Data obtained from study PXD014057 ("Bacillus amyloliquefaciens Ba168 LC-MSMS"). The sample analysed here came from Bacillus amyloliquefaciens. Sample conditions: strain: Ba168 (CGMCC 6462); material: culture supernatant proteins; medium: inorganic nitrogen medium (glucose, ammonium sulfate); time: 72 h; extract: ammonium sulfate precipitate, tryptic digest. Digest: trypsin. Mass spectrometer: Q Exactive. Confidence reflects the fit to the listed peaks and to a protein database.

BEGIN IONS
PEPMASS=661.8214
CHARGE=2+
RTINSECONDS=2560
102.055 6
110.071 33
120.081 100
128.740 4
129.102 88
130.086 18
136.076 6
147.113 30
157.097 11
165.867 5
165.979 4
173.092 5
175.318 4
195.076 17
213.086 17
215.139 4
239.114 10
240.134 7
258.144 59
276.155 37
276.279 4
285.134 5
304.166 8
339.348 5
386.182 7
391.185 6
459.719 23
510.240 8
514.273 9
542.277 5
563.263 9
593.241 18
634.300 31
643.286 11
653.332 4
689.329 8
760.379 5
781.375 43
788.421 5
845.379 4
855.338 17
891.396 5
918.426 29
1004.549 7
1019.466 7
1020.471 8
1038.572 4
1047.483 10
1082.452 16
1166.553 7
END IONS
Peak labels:
- 147.113: y1
- 276.155: y2
- 391.185: y3
- 563.263: y5
- 634.300: y6
- 781.375: y7
- 918.426: y8
- 459.719: y8++
- 1019.466: y9
- 510.240: y9++
- 1166.553: y10
- 157.097: b2
- 304.166: b3
- 542.277: b5
- 689.329: b6
- 760.379: b7
- 1047.483: b10
- 130.086: y1-NH3
- 258.144: y2-H2O
- 129.102: a2
- 514.273: a5
- 173.092: internal AT
- 239.114: internal TH
- 285.134: internal HF
- 386.182: internal FTH
- 102.055: immonium E
- 110.071: immonium H
- 120.081: immonium F
- 1020.471: y9 M+1
Match: GVFTHFATADEK (99%)
Chemical formula: C60H87N15O19; Precursor mass error: -1.5 ppm; Cleavages seen: 9 of 11; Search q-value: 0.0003